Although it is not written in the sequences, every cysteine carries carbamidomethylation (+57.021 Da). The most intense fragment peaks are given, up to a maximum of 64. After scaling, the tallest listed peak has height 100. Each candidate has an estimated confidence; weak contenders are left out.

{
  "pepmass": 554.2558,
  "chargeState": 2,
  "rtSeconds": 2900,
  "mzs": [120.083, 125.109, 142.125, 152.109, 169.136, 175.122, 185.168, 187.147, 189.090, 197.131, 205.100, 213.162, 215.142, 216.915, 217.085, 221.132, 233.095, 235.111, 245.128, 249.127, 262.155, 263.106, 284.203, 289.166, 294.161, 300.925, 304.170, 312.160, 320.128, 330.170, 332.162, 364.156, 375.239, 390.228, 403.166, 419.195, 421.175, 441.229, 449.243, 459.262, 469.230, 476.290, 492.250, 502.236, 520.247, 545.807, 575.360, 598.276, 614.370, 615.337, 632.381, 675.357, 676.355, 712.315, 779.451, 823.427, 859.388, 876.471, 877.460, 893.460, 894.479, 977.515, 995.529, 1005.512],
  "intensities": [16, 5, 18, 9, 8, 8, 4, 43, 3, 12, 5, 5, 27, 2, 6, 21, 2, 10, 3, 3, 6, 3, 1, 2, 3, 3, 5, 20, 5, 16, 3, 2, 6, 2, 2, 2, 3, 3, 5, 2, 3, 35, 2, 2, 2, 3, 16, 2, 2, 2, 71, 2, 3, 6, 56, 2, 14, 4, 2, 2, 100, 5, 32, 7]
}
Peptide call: TFFNEYMR
Est. probability: 90%
Mods: none | Molecular formula: C51H70N12O14S | Calculated monoisotopic mass: 1106.4855 Da | Precursor error: +10.4 ppm | Matched intensity: 11% | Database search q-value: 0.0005 | Order taken from the database: T1-F2, Y6-M7
Peaks accounted for:
| m/z | ion |
|---|---|
| 120.083 | F immonium |
| 175.122 | y1 |
| 221.132 | a2 |
| 249.127 | b2 |
| 469.230 | y3 |
| 598.276 | y4 |
| 712.315 | y5 |
| 859.388 | y6 |
Likely interfering peptide: LTDFGVTLSR/2 at m/z 554.81, with b2 215.142, y2 262.155, b3 330.170, y3 375.239, y4 476.290, y5 575.360, y6 632.381, y7 779.451, y8 894.479, y9 995.529

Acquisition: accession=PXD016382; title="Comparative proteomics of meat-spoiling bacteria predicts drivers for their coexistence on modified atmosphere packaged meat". Protease used: trypsin. Instrument and fragmentation method: Q Exactive HF-X, HCD.